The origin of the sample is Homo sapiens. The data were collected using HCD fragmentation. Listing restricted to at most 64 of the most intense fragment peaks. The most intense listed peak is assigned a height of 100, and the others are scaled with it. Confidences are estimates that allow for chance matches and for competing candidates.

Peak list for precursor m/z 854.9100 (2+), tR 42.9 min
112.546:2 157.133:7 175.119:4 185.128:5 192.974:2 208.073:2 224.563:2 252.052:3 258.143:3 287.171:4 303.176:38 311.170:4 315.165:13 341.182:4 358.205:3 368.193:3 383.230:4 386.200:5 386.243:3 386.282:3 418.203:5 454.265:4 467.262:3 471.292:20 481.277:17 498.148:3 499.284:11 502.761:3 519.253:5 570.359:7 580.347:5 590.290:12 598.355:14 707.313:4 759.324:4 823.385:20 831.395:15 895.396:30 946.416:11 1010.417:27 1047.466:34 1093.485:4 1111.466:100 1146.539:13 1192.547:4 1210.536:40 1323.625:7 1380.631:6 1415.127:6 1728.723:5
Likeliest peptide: ALGSGLVTDGTM[+15.9949]ATDQR
Confidence in the match: 0.99
Modifications: oxidation on M12
Share of listed intensity explained: 84%
Protein: D-2-hydroxyglutarate dehydrogenase, mitochondrial (D2HGDH, Q8N465)
Taxon: Homo sapiens
Measured neutral mass: 1707.805 Da
Order not fixed by the main ion series: A1-L2, G3-S4, G10-M12
Peak assignments:
112.546 2 unknown
157.133 7 a2
175.119 4 y1
185.128 5 b2
192.974 2 unknown
208.073 2 unknown
224.563 2 unknown
252.052 3 unknown
258.143 3 LGS internal
287.171 4 unknown
303.176 38 y2
311.170 4 b4-H2O
315.165 13 LGSG internal
341.182 4 unknown
358.205 3 a5
368.193 3 b5-H2O
383.230 4 unknown
386.200 5 b5
386.243 3 unknown
386.282 3 unknown
418.203 5 y3
454.265 4 unknown
467.262 3 unknown
471.292 20 a6
481.277 17 b6-H2O
498.148 3 unknown
499.284 11 b6
502.761 3 unknown
519.253 5 y4
570.359 7 a7
580.347 5 b7-H2O
590.290 12 y5
598.355 14 b7
707.313 4 unknown
759.324 4 unknown
823.385 20 unknown
831.395 15 y8-CH4SO
895.396 30 y8
946.416 11 y9-CH4SO
1010.417 27 y9
1047.466 34 y10-CH4SO
1093.485 4 unknown
1111.466 100 y10
1146.539 13 y11-CH4SO
1192.547 4 unknown
1210.536 40 y11
1323.625 7 y12
1380.631 6 y13
1415.127 6 unknown
1728.723 5 unknown